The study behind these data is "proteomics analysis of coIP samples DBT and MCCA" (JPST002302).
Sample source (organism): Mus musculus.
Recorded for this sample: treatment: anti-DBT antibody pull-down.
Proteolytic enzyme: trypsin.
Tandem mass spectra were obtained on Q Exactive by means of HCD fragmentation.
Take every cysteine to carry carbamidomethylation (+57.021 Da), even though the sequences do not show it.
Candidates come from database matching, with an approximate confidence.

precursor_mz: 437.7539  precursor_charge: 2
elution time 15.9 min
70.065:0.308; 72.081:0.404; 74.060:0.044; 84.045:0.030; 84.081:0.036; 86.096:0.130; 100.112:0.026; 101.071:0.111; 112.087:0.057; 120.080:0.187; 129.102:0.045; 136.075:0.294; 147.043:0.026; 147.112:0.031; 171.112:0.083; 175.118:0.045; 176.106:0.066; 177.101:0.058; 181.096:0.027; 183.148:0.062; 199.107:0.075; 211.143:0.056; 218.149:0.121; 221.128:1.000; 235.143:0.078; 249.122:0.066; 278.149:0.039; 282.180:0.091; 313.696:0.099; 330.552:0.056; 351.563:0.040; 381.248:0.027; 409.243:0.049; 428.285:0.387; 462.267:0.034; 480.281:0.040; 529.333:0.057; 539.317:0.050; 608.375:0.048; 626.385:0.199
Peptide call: TFPTPIAK - 98%
Formula: C42H67N9O11; Mass error: -3.1 ppm; Intensity explained: 69%; Cleavages seen: 5 of 7; Order not fixed by the main ion series: T1-F2, P5-I6
Marked peaks:
* 221.128 = a2
* 428.285 = y4
* 70.065 = immonium P
* 626.385 = y6
* 120.080 = immonium F
* 86.096 = immonium L/I
* 218.149 = y2
* 313.696 = y6++
* 282.180 = int(PIA)
* 171.112 = int(PT-CO)
* 199.107 = int(PT)
* 249.122 = b2
* 183.148 = int(PI-CO)
* 529.333 = y5
* 211.143 = int(PI)
* 409.243 = int(PTPI)
* 608.375 = y6-H2O
* 129.102 = y1-H2O
* 74.060 = a1
* 480.281 = int(PTPIA)
* 84.081 = immonium K-NH3
* 147.112 = y1
* 181.096 = int(PT-H2O)